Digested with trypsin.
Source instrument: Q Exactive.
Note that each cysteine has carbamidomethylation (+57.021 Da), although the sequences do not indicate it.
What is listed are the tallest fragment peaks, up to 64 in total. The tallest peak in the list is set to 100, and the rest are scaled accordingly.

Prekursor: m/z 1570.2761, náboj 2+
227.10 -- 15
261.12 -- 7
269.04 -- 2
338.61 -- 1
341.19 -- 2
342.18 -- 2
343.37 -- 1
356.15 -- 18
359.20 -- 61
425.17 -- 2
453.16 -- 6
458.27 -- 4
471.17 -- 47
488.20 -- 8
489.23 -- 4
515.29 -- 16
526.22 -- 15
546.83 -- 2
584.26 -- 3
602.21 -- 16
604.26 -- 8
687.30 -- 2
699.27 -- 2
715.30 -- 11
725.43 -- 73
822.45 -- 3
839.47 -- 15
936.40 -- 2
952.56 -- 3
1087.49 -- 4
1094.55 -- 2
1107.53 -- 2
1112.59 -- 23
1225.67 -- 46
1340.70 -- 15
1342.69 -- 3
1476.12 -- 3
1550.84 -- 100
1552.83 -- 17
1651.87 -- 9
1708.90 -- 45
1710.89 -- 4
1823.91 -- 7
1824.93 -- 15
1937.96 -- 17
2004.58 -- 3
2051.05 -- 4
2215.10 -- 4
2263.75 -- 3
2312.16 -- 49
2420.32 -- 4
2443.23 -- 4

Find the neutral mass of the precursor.
First m/z − 1.00728, then × 2: 3138.538 Da.

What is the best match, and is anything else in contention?
ILPEEDMPYLDDGTPLDICLNPLGVPSR
How sure: 0.99

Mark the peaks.
mz,ion
359.20,y3
458.27,y4
515.29,y5
725.43,y7
839.47,y8
952.56,y9
1112.59,y10
1225.67,y11
1340.70,y12
1550.84,y14
1651.87,y15
1708.90,y16
1823.91,y17
2215.10,y20
2312.16,y21
341.19,y3-H2O
342.18,y3-NH3
822.45,y8-NH3
227.10,int PE
261.12,int PY
356.15,int PEE
471.17,int PEED
489.23,int PYLD
602.21,int PEEDM
604.26,int PYLDD
699.27,int PEEDMP
1824.93,y17 iso1

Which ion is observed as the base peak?
The m/z 1550.84 peak is y14, meaning the last 14 residues (PLDICLNPLGVPSR), charge 1+.